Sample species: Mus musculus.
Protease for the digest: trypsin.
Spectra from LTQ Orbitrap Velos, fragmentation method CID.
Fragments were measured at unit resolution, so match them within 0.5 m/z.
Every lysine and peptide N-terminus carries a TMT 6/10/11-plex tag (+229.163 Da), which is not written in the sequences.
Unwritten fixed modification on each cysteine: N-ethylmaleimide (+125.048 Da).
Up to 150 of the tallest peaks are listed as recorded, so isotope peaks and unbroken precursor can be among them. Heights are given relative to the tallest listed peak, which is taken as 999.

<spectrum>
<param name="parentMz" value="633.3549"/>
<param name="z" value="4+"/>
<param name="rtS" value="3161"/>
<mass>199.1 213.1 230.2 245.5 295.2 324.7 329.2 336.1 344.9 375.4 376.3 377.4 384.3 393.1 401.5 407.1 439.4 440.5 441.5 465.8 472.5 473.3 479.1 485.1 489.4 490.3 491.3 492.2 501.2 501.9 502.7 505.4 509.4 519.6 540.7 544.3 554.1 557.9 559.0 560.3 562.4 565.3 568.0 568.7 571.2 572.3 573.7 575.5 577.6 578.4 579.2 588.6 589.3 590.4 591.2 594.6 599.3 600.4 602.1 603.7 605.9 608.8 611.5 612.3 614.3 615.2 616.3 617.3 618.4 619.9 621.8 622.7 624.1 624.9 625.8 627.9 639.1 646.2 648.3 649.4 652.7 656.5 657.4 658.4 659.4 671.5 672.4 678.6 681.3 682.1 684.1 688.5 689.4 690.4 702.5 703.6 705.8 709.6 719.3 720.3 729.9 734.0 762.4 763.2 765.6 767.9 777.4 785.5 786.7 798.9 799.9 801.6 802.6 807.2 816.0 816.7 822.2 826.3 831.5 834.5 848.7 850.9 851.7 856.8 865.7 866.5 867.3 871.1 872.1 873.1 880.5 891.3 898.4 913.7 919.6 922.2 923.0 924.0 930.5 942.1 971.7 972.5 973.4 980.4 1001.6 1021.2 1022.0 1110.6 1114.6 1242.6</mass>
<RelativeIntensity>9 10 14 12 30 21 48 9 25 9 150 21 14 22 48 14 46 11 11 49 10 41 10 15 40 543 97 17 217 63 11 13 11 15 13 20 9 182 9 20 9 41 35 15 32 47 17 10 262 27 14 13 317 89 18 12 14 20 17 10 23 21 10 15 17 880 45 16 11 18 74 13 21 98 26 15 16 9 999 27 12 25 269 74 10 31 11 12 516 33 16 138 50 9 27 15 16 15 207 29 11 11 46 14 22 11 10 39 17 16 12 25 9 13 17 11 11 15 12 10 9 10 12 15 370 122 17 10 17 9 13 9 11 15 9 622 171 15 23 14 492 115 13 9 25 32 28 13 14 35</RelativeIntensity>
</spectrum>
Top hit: RFDAERPVDCSVIVVNK (0.99)
Modified residues: only the fixed ones | Calculated monoisotopic mass: 2529.3779 Da | Bond coverage: 6 of 16 | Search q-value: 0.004 | Protein: Nuclear receptor coactivator 5 (Ncoa5, Q91W39) | Position in protein: 191-207 | Taxon: Mus musculus | Residues whose order the peaks leave open: R1-D3, A4-V12
Peak annotations: [(295.2, "y(3)++"), (324.7, "b(3)++"), (344.9, "y(4)++"), (376.3, "y(1)"), (377.4, "y(1) iso1"), (473.3, "y(2)-NH3"), (490.3, "y(2)"), (491.3, "y(2) iso1"), (577.6, "b(12)+++"), (589.3, "y(3)"), (590.4, "y(3) iso1"), (615.2, "b(13)+++"), (648.3, "b(3) or b(14)+++"), (681.3, "b(15)+++"), (688.5, "y(4)"), (689.4, "y(4) iso1"), (719.3, "b(4) or b(16)+++"), (801.6, "y(5)"), (802.6, "y(5) iso1"), (865.7, "b(12)++"), (922.2, "b(13)++"), (971.7, "b(14)++"), (1021.2, "b(15)++")]